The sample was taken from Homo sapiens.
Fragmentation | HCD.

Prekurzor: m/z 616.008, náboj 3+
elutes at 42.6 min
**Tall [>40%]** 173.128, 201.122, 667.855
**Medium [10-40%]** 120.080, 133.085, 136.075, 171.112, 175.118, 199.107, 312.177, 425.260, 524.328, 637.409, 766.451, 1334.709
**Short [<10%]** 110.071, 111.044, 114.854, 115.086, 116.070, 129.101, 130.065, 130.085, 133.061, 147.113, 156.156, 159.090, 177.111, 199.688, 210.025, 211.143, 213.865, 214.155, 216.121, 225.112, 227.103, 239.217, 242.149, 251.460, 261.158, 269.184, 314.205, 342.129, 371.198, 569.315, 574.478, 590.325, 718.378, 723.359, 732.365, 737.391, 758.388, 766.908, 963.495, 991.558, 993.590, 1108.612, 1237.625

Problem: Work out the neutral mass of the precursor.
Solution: M = (m/z − 1.00728) × 3 = 1845.002 Da.

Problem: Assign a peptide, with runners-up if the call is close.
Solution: SLLPTPEDNLEIVLHR
Certainty: very high

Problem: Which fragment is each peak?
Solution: y1 (175.12) | y2 (312.18) | y3 (425.26) | y4 (524.33) | y5 (637.41) | y6 (766.45) | y8 (993.59) | y9 (1108.61) | y11 (1334.71) | y11(2+) (667.86) | y12(2+) (718.38) | y13(2+) (766.91) | b2 (201.12) | b3 (314.21) | y13-NH3(2+) (758.39) | a2 (173.13) | int(PT-CO) (171.11) | int(PT) (199.11) | int(LP) (211.14) | int(PE) (227.10) | int(PED) (342.13) | Imm-H (110.07)

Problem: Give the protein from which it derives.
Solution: Glycodelin (PAEP, P09466), residues 63 to 78.

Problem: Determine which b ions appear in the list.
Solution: b2 and b3.